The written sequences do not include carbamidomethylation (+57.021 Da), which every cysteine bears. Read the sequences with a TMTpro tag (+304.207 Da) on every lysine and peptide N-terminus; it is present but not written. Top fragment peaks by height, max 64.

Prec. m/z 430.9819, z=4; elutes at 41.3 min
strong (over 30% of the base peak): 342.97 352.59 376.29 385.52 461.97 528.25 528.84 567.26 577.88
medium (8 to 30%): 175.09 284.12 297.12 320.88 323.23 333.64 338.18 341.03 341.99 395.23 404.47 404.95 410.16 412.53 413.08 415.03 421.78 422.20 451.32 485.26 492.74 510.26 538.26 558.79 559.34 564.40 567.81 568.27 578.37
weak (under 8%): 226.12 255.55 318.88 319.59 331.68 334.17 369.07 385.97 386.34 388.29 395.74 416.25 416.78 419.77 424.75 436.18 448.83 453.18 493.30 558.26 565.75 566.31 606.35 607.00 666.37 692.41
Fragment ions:
m/z 175.09: y1+ +R
m/z 338.18: y2+ +Y
m/z 453.18: y3+ +D
m/z 510.26: y4+ +G
m/z 567.26: y5+ +G
m/z 666.37: y6+ +V
m/z 333.64: y6++
m/z 492.74: b6++
m/z 528.25: b7++ +A
m/z 352.59: b7+++
m/z 577.88: b8++ +V
m/z 385.52: b8+++
m/z 606.35: b9++ +G
m/z 692.41: b11++ +GD
m/z 461.97: b11+++
m/z 559.34: b2-NH3+
Shortlist:
- DRTHGIAVGGDYR: 0.99
Modified residues: only the fixed ones | Chemical formula: C67[13C]7H118N22[15N]2O23 | Mass error: +0.4 ppm | Explained intensity: 39% | Backbone bonds with an ion: 7 of 12 | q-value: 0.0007 | Measured neutral mass: 1719.898 Da | Order not shown by the fragments: D1-I6

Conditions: The sample derives from Streptomyces formicae. Biomass from SFM agar (5 days, cellophane) lysed in SDS, chloroform/methanol precipitation, trypsin digestion in SDC, TMT16plex labelling, pooled, high-pH reversed-phase fractionation, LC-MS/MS on Orbitrap Eclipse. Sample details: material: whole-cell biomass; medium: SFM agar; time: 5 days growth. Enzyme used for proteolysis: trypsin. Precursors were fragmented using CID; instrument: Orbitrap Eclipse. The fragment scans are low resolution (about ±0.5 m/z).